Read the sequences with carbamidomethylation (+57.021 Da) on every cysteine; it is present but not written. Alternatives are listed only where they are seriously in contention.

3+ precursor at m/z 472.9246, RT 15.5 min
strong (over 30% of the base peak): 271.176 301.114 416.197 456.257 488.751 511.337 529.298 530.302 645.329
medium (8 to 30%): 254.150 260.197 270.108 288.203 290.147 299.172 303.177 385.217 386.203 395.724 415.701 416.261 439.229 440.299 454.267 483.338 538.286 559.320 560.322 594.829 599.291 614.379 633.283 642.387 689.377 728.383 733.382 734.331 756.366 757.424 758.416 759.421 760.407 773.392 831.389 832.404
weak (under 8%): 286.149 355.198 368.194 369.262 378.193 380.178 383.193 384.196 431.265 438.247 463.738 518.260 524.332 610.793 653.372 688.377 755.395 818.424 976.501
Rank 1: EVLVGEHEVLHR
How sure: 0.90
Formula: C62H101N19O19; Error: -0.1 ppm; Backbone bonds with an ion: 6 of 11; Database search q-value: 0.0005; Protein: Conserved domain protein (MXAN_1034, Q1DDH8); Protein positions: 14-25; Taxon: Myxococcus xanthus; Order taken from the database: E1-V2, G5-E6, V9-R12
Ion assignments:
395.724: y_6(2+)
488.751: y_8(2+)
524.332: y_4
538.286: y_9(2+)
594.829: y_10(2+)
653.372: y_5
976.501: y_8

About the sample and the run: Biological source: Myxococcus xanthus DK 1622. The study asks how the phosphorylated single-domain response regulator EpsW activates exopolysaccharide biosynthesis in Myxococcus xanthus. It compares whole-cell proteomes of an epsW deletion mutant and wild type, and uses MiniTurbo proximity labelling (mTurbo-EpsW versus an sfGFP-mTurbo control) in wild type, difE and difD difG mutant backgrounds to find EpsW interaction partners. The sample: strain: DK1622 background; material: cells. The proteins underwent trypsin digestion. Acquisition: HCD on Orbitrap Exploris 480.